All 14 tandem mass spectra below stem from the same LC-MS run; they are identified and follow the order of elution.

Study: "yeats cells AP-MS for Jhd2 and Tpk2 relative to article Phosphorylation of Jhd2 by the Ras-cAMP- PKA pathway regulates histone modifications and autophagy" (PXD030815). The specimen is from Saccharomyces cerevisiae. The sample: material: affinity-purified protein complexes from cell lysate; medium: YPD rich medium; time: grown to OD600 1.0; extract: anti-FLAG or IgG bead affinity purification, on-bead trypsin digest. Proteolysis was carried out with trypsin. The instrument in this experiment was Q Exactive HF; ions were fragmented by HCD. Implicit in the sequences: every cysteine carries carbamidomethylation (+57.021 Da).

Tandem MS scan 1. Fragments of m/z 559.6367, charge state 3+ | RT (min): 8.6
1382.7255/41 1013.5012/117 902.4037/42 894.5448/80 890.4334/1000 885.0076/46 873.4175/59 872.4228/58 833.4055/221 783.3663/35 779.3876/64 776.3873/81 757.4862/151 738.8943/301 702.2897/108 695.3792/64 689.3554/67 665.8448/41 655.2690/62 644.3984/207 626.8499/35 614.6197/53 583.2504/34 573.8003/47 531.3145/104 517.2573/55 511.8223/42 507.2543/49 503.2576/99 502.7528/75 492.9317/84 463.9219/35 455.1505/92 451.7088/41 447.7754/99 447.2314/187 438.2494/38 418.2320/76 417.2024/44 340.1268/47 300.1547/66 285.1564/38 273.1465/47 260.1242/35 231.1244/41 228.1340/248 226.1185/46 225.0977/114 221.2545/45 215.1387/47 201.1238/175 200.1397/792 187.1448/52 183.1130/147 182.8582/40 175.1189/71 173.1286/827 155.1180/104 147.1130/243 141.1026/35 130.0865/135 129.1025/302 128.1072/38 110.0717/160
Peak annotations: 147.11 = y1; 418.23 = y4; 531.31 = y5; 644.40 = y6; 757.49 = y7; 894.54 = y8; 447.78 = y8^2; 511.82 = y9^2; 626.85 = y11^2; 695.38 = y12^2; 463.92 = y12^3; 738.89 = y13^2; 492.93 = y13^3; 201.12 = b2; 655.27 = b6; 783.37 = b7; 517.26 = b9^2; 573.80 = b10^2; 129.10 = y1-18; 130.09 = y1-17; 183.11 = b2-18; 451.71 = b8-18^2; 173.13 = a2; 340.13 = int(SHD); 455.15 = int(SHDD); 110.07 = H immonium
Likeliest peptide: TVSHDDKHIIIDGVK
How sure: 99%
Molecular formula: C73H121N21O24
Error: -0.6 ppm
Neutral mass: 1675.888 Da
Residues the ladder does not order: T1-V2, D12-V14

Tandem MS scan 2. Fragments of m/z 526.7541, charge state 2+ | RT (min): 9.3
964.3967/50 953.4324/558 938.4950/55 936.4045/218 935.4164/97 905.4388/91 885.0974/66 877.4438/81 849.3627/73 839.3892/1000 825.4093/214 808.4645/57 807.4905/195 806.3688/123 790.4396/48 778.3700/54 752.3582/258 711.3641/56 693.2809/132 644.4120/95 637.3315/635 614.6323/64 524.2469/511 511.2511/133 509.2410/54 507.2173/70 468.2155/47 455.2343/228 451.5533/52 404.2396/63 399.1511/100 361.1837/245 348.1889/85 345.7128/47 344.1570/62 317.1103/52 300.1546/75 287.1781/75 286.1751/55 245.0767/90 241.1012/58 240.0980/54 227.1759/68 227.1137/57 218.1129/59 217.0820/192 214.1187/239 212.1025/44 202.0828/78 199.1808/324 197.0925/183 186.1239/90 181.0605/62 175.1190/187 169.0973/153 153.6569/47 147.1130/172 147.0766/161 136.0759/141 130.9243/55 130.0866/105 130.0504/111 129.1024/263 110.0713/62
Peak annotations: 175.12 = y1; 361.18 = y3; 524.25 = y4; 637.33 = y5; 752.36 = y6; 839.39 = y7; 953.43 = y8; 214.12 = b2; 344.16 = y3-17; 507.22 = y4-17; 935.42 = y8-18; 936.40 = y8-17; 468.22 = y8-18^2; 197.09 = b2-17; 399.15 = b4-17; 511.25 = b5-18; 186.12 = a2; 202.08 = int(NS); 317.11 = int(NSD); 136.08 = Y immonium
Likeliest peptide: VNSDLYGER
How sure: 99%
Molecular formula: C44H69N13O17
Error: +0.2 ppm
Neutral mass: 1051.494 Da
Residues the ladder does not order: G7-E8

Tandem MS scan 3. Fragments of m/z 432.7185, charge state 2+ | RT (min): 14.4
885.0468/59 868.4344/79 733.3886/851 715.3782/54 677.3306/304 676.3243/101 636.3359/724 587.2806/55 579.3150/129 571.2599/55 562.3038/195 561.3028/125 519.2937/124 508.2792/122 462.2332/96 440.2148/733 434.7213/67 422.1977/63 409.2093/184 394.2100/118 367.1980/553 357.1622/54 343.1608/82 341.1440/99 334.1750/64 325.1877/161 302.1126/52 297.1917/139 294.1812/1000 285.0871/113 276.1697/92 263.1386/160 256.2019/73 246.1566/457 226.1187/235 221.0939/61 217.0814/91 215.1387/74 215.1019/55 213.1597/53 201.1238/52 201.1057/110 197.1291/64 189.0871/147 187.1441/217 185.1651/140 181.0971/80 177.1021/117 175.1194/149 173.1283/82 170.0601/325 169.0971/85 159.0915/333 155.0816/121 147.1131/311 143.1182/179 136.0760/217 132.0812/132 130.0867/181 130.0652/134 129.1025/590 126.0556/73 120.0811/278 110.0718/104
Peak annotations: 147.11 = y1; 294.18 = y2; 409.21 = y3; 508.28 = y4; 579.32 = y5; 636.34 = y6; 733.39 = y7; 367.20 = y7^2; 357.16 = b4; 571.26 = b6; 129.10 = y1-18; 130.09 = y1-17; 276.17 = y2-18; 561.30 = y5-18; 715.38 = y7-18; 201.11 = a2; 226.12 = int(PGA); 325.19 = int(PGAV); 343.16 = int(GAVD); 440.21 = int(PGAVD); 587.28 = int(PGAVDF); 120.08 = F immonium
Likeliest peptide: MPGAVDFK
How sure: 99%
Molecular formula: C39H61N9O11S
Error: +1.5 ppm
Neutral mass: 863.422 Da
Residues the ladder does not order: none

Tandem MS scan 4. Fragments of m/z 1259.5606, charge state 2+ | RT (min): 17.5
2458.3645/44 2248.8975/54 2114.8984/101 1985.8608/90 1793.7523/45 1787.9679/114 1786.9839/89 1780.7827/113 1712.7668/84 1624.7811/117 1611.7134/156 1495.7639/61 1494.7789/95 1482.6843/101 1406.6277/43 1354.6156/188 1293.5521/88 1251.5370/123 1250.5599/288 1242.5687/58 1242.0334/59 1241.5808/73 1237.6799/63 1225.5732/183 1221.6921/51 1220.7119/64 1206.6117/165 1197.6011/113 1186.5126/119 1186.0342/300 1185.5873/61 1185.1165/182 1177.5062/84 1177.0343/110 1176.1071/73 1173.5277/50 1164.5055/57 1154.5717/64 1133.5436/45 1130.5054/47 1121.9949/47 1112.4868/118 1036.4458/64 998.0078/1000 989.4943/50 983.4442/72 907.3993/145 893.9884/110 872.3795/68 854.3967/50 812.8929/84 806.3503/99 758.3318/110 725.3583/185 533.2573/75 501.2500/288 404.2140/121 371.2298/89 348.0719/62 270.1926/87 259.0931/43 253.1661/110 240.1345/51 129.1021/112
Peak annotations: 404.21 = y3; 533.26 = y4; 806.35 = y7; 907.40 = y8; 1036.45 = y9; 1164.51 = y10; 1293.55 = y11; 1406.63 = y12; 1793.75 = y15; 2248.90 = y19; 270.19 = b2; 725.36 = b6; 854.40 = b7; 983.44 = b8; 1112.49 = b9; 1225.57 = b10; 1354.62 = b11; 1482.68 = b12; 1611.71 = b13; 1712.77 = b14; 1985.86 = b17; 2114.90 = b18; 1121.99 = b19^2; 1186.03 = b20^2; 259.09 = y2-17; 253.17 = b2-17; 1177.03 = b20-18^2; 1177.51 = b20-17^2; 1250.56 = parent-18^2
Likeliest peptide: IRPENDEEEIEQETGSEEKQE
How sure: 99%
Molecular formula: C101H160N28O47
Error: +3.0 ppm
Neutral mass: 2517.107 Da
Residues the ladder does not order: I1-R2, P3-D6, G15-E17

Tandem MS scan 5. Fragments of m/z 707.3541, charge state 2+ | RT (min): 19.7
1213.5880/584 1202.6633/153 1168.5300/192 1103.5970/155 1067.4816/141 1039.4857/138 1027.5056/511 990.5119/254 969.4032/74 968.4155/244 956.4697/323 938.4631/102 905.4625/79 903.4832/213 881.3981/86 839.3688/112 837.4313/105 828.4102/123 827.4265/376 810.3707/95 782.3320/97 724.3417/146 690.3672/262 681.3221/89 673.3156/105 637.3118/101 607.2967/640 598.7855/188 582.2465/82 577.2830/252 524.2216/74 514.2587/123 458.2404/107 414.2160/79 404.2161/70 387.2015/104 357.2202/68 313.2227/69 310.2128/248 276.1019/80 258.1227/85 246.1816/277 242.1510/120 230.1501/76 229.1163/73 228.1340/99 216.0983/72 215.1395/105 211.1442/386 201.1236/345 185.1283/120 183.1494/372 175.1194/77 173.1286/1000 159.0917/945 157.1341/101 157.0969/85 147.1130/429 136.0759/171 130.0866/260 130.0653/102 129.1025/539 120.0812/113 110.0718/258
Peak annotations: 147.11 = y1; 246.18 = y2; 577.28 = y5; 690.37 = y6; 827.43 = y7; 414.22 = y7^2; 956.47 = y8; 1027.51 = y9; 514.26 = y9^2; 1213.59 = y10; 607.30 = y10^2; 201.12 = b2; 387.20 = b3; 458.24 = b4; 724.34 = b6; 837.43 = b7; 1039.49 = b9; 1168.53 = b10; 129.10 = y1-18; 130.09 = y1-17; 938.46 = y8-18; 598.79 = y10-17^2; 173.13 = a2; 229.12 = int(EV); 258.12 = int(WA); 110.07 = H immonium; 159.09 = W immonium
Likeliest peptide: TVWAEHLSDEVK
How sure: 99%
Molecular formula: C63H96N16O21
Error: +0.0 ppm
Neutral mass: 1412.694 Da
Residues the ladder does not order: T1-V2, S8-D9

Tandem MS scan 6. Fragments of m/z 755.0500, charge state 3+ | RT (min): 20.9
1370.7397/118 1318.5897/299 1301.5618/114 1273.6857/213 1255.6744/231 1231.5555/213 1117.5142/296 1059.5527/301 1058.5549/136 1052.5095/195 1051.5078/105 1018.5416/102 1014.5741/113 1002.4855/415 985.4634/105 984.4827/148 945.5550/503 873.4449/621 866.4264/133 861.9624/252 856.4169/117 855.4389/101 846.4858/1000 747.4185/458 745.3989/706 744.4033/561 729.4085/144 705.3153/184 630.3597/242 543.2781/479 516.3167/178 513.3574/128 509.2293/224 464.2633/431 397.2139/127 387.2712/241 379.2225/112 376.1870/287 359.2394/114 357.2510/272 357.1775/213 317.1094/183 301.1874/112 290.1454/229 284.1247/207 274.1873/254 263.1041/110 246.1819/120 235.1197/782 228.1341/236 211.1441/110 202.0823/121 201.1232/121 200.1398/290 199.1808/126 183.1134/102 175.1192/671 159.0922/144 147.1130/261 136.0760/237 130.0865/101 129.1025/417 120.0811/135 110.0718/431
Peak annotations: 175.12 = y1; 274.19 = y2; 387.27 = y3; 516.32 = y4; 630.36 = y5; 744.40 = y6; 873.44 = y7; 1002.49 = y8; 1117.51 = y9; 1231.56 = y10; 1318.59 = y11; 228.13 = b2; 464.26 = b4; 747.42 = b7; 846.49 = b8; 945.56 = b9; 855.44 = y7-18; 856.42 = y7-17; 984.48 = y8-18; 985.46 = y8-17; 1301.56 = y11-17; 729.41 = b7-18; 1014.57 = b10-18; 200.14 = a2; 202.08 = int(SN); 235.12 = int(HP); 317.11 = int(SND); 357.18 = int(NEL); 110.07 = H immonium
Likeliest peptide: NIVHPSVVVSNDEENNELVR
How sure: 99%
Molecular formula: C95H155N29O35
Error: +1.8 ppm
Neutral mass: 2262.128 Da
Residues the ladder does not order: N1-I2, V3-H4, P5-V7

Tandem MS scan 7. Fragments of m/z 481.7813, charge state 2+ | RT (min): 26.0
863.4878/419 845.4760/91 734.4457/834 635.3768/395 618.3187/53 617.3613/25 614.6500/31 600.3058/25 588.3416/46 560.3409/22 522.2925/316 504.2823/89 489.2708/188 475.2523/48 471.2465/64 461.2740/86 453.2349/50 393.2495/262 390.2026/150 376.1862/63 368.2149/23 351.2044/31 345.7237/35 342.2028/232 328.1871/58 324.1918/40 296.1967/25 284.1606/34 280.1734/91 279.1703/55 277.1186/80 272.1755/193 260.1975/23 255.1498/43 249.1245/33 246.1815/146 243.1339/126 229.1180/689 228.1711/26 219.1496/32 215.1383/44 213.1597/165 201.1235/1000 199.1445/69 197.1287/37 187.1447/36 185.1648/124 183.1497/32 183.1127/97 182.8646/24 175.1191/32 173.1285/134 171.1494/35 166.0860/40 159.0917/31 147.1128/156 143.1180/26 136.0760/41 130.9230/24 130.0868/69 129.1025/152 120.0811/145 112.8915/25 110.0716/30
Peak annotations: 147.11 = y1; 246.18 = y2; 393.25 = y3; 522.29 = y4; 635.38 = y5; 734.45 = y6; 863.49 = y7; 229.12 = b2; 328.19 = b3; 129.10 = y1-18; 130.09 = y1-17; 228.17 = y2-18; 504.28 = y4-18; 617.36 = y5-18; 845.48 = y7-18; 201.12 = a2; 185.16 = int(VI-28); 213.16 = int(VI); 215.14 = int(IE-28); 243.13 = int(IE); 249.12 = int(EF-28); 277.12 = int(EF); 324.19 = int(EVI-18); 342.20 = int(EVI); 376.19 = int(EFV); 390.20 = int(IEF); 471.25 = int(EVIE); 489.27 = int(VIEF); 120.08 = F immonium
Likeliest peptide: VEVIEFVK
How sure: 99%
Molecular formula: C46H75N9O13
Error: -0.4 ppm
Neutral mass: 961.548 Da
Residues the ladder does not order: none

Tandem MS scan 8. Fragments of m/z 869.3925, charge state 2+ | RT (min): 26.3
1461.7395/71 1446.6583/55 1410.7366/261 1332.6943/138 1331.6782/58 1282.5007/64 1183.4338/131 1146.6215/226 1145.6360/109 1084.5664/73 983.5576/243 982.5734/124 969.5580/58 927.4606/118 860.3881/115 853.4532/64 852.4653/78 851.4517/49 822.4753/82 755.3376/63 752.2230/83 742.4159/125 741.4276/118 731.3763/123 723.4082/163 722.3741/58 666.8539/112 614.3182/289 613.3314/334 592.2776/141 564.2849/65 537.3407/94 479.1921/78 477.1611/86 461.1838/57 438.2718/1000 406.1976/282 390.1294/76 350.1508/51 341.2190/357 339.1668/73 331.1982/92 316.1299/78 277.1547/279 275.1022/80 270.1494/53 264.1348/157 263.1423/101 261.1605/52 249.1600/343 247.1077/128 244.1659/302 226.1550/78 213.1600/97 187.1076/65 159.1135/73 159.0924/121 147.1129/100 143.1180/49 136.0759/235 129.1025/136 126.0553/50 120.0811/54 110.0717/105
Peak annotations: 147.11 = y1; 244.17 = y2; 341.22 = y3; 438.27 = y4; 537.34 = y5; 723.41 = y7; 822.48 = y8; 1084.57 = y10; 1446.66 = y13; 129.10 = y1-18; 226.16 = y2-18; 275.10 = b2-17; 390.13 = b3-17; 477.16 = b4-17; 752.22 = b6-17; 1183.43 = b10-18; 1282.50 = b11-18; 264.13 = a2; 860.39 = parent-18^2; 120.08 = F immonium; 136.08 = Y immonium
Likeliest peptide: QYDSCDFVADVPPPK
How sure: 99%
Molecular formula: C77H112N18O26S
Error: -0.7 ppm
Neutral mass: 1736.770 Da
Residues the ladder does not order: Q1-Y2, D3-C5, D6-F7, A9-D10

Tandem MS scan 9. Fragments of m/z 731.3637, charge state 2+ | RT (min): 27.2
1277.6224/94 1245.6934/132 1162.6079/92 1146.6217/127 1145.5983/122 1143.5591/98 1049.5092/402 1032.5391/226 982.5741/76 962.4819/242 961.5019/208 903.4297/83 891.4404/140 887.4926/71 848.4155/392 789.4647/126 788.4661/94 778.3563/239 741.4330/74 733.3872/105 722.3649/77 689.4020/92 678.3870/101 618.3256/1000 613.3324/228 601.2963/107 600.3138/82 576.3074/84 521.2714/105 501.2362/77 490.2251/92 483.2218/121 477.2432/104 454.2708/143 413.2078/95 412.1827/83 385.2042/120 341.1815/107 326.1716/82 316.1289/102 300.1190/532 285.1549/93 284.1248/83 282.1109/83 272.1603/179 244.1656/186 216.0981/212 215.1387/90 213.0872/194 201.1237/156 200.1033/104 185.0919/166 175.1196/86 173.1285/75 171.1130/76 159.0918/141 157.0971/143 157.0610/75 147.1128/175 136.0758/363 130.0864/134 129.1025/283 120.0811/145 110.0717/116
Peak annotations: 147.11 = y1; 521.27 = y4; 618.33 = y5; 778.36 = y6; 891.44 = y7; 962.48 = y8; 1049.51 = y9; 1277.62 = y11; 185.09 = b2; 300.12 = b3; 413.21 = b4; 129.10 = y1-18; 130.09 = y1-17; 601.30 = y5-17; 282.11 = b3-18; 157.10 = a2; 173.13 = int(LS-28); 201.12 = int(LS); 213.09 = int(PD); 272.16 = int(LSA); 326.17 = int(PDL); 136.08 = Y immonium
Likeliest peptide: SPDLSALCPPNYK
How sure: 90%
Molecular formula: C64H100N16O21S
Error: +10.9 ppm
Neutral mass: 1460.713 Da
Residues the ladder does not order: S1-P2, P10-Y12

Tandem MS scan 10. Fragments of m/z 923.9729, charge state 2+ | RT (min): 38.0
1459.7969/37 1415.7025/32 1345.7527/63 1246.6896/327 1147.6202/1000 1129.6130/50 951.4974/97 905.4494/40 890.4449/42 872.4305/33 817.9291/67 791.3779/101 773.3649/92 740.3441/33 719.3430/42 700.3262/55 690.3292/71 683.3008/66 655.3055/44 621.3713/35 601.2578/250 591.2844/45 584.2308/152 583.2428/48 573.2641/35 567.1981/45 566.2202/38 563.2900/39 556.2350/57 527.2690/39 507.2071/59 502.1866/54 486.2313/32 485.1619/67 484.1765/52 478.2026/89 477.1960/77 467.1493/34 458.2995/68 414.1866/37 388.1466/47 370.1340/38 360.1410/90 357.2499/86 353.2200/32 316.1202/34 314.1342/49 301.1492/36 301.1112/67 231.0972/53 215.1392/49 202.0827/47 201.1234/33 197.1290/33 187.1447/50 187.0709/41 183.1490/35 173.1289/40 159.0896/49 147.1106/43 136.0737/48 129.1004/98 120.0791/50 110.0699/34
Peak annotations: 147.11 = y1; 357.25 = y3; 458.30 = y4; 951.50 = y8; 1147.62 = y10; 1246.69 = y11; 1345.75 = y12; 1459.80 = y13; 187.07 = b2; 301.11 = b3; 388.15 = b4; 502.19 = b5; 601.26 = b6; 700.33 = b7; 1129.61 = y10-18; 370.13 = b4-18; 484.18 = b5-18; 485.16 = b5-17; 583.24 = b6-18; 584.23 = b6-17; 683.30 = b7-17; 573.26 = a6; 197.13 = int(VP); 202.08 = int(NS); 301.15 = int(SNV); 353.22 = int(VPVG); 690.33 = int(PVGCLY); 136.07 = Y immonium
Likeliest peptide: DANSNVVPVGCLYTPLK
How sure: 99%
Molecular formula: C81H131N21O26S
Error: +1.0 ppm
Neutral mass: 1845.931 Da
Residues the ladder does not order: D1-A2, P8-V9, G10-Y13, P15-L16

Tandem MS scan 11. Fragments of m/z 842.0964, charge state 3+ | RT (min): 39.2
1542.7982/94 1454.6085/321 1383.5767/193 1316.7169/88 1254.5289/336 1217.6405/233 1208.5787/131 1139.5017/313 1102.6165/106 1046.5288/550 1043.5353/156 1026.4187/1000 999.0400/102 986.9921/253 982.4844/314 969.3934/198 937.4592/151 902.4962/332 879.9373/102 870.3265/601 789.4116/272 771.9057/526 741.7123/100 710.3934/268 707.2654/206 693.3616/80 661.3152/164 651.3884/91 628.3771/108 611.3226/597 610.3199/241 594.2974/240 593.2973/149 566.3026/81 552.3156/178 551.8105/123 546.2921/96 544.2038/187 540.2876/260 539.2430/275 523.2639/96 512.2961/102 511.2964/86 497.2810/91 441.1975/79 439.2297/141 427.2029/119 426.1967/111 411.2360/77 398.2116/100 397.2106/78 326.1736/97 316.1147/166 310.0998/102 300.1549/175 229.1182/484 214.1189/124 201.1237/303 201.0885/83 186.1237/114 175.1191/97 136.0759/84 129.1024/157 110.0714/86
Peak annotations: 175.12 = y1; 546.29 = y4; 661.32 = y5; 789.41 = y6; 902.50 = y7; 1102.62 = y9; 551.81 = y9^2; 1217.64 = y10; 1316.72 = y11; 1542.80 = y13; 771.91 = y13^2; 879.94 = y15^2; 937.46 = y16^2; 986.99 = y17^2; 1043.54 = y18^2; 741.71 = y19^3; 439.23 = b4; 552.32 = b5; 651.39 = b6; 982.48 = b9; 1208.58 = b11; 411.24 = a4; 326.17 = int(PEV); 441.20 = int(DPEV); 110.07 = H immonium
Likeliest peptide: ITSHLVDTDPEVDSIIKDEIER
How sure: 99%
Molecular formula: C108H178N28O41
Error: -1.2 ppm
Neutral mass: 2523.267 Da
Residues the ladder does not order: I1-S3, T8-D9, P10-E11, S14-I15, E19-E21

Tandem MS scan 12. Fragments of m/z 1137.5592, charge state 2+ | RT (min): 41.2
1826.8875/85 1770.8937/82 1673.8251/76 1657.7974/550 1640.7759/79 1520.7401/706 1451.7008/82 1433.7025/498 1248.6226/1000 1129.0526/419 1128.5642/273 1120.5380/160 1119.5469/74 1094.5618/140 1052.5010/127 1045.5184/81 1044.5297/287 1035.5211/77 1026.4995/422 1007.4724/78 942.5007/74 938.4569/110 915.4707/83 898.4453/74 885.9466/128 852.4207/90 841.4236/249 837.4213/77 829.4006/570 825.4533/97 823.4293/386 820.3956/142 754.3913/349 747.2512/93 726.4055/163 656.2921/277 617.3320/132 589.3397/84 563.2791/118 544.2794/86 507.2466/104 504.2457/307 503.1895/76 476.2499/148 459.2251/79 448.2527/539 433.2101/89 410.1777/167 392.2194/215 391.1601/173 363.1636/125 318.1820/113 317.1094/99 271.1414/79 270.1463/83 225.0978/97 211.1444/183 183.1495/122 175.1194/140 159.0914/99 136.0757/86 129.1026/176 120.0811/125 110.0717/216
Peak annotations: 175.12 = y1; 448.25 = y4; 563.28 = y5; 823.43 = y7; 938.46 = y8; 1052.50 = y9; 1248.62 = y11; 1433.70 = y13; 1520.74 = y14; 1657.80 = y15; 829.40 = y15^2; 1770.89 = y16; 885.95 = y16^2; 1044.53 = y19^2; 391.16 = b4; 504.25 = b5; 617.33 = b6; 754.39 = b7; 841.42 = b8; 898.45 = b9; 1026.50 = b10; 1451.70 = b14; 1826.89 = b17; 1640.78 = y15-17; 820.40 = y15-18^2; 1035.52 = y19-18^2; 476.25 = a5; 589.34 = a6; 1128.56 = parent-18^2; 1129.05 = parent-17^2; 225.10 = int(HS); 318.18 = int(GFL); 410.18 = int(HSGQ); 433.21 = int(DGFL); 110.07 = H immonium; 120.08 = F immonium
Likeliest peptide: ADGFLIHSGQPVNDFIDTATR
How sure: 99%
Molecular formula: C100H152N28O33
Error: -1.7 ppm
Neutral mass: 2273.104 Da
Residues the ladder does not order: A1-D2, G3-F4, P11-V12, F15-I16, T18-T20

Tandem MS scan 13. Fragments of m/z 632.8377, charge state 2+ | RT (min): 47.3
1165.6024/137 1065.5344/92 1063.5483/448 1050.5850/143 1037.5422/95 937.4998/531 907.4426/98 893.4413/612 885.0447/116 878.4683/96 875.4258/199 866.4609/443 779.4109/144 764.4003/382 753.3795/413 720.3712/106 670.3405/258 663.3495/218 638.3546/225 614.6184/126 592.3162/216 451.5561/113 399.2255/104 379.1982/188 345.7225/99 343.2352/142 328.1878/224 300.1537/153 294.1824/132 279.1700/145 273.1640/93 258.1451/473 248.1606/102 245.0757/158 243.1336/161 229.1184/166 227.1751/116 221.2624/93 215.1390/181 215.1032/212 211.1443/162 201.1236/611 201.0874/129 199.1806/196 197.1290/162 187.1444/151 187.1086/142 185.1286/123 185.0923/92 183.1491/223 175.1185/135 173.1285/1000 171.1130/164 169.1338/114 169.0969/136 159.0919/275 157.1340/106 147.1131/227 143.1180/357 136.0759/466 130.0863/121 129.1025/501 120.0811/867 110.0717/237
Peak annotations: 147.11 = y1; 294.18 = y2; 638.35 = y6; 753.38 = y7; 866.46 = y8; 937.50 = y9; 1050.59 = y10; 1165.60 = y11; 215.10 = b2; 328.19 = b3; 399.23 = b4; 129.10 = y1-18; 130.09 = y1-17; 187.11 = a2; 258.15 = int(TGV); 300.15 = int(DIA); 120.08 = F immonium
Likeliest peptide: VDIAIDSTGVFK
How sure: 90%
Molecular formula: C57H93N13O19
Error: -8.1 ppm
Neutral mass: 1263.661 Da
Residues the ladder does not order: S7-V10

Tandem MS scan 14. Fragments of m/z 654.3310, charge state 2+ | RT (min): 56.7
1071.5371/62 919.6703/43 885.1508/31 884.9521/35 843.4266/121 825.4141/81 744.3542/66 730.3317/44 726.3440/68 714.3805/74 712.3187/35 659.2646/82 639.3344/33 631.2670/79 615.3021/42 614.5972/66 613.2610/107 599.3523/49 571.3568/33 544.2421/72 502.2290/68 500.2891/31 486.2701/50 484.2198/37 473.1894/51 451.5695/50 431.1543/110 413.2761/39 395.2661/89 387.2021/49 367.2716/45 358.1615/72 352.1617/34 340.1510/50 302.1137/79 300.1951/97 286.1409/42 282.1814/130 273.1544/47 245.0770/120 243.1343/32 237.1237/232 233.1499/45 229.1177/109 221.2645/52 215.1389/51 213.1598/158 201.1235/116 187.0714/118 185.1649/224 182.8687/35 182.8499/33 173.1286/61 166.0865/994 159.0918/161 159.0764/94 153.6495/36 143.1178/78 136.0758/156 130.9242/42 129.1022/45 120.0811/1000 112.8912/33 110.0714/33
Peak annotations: 166.09 = y1; 237.12 = y2; 213.16 = b2; 300.20 = b3; 413.28 = b4; 599.35 = b5; 714.38 = b6; 843.43 = b7; 1071.54 = b9; 282.18 = b3-18; 395.27 = b4-18; 825.41 = b7-18; 185.16 = a2; 571.36 = a5; 159.08 = int(DA-28); 173.13 = int(LS-28); 187.07 = int(DA); 201.12 = int(LS); 215.14 = int(EI-28); 229.12 = int(ID); 243.13 = int(EI); 245.08 = int(DE); 302.11 = int(WD); 340.15 = int(DEI-18); 358.16 = int(DEI); 387.20 = int(SLW); 431.15 = int(WDE); 473.19 = int(DEID); 500.29 = int(LSLW); 502.23 = int(SLWD); 544.24 = int(LWDE); 120.08 = F immonium; 159.09 = W immonium
Likeliest peptide: VLSLWDEIDAF
How sure: 99%
Molecular formula: C62H90N12O19
Error: +2.2 ppm
Neutral mass: 1306.647 Da
Residues the ladder does not order: V1-L2, I8-D9